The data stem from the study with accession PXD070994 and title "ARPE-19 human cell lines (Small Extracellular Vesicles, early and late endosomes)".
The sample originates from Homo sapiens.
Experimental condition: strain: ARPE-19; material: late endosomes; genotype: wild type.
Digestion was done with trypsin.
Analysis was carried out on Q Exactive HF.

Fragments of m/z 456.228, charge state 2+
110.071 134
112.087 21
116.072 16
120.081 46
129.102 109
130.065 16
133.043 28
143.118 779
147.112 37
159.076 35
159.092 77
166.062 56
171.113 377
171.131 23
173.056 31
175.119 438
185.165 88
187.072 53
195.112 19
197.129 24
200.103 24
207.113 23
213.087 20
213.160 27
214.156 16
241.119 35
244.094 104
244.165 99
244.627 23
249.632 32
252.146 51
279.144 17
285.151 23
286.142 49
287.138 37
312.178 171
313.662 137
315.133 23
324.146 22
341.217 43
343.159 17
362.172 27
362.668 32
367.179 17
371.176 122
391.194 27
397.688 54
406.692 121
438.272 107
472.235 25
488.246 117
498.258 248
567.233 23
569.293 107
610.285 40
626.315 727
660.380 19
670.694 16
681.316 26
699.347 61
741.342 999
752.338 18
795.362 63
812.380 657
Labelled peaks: y_1 (175.119), y_2 (312.178), y_3 (498.258), y_4 (569.293), y_4++ (285.151), y_5 (626.315), y_5++ (313.662), y_6 (741.342), y_6++ (371.176), y_7 (812.380), y_7++ (406.692), b_2 (171.113), b_3 (286.142), b_4 (343.159), y_6-H2O++ (362.172), y_7-H2O++ (397.688), a_2 (143.118), internal-AD-CO (159.076), internal-DG (173.056), internal-AD (187.072), internal-ADG (244.094), internal-WH (324.146), imm. H (110.071), imm. R-NH3 (112.087), imm. W (159.092)
Match: VADGAWHR
Certainty: 99%
PTMs: none | Molecular formula: C40H58N14O11 | Calculated monoisotopic mass: 910.4409 Da | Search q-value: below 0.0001 | Protein: Protein crumbs homolog 2 (CRB2, Q5IJ48)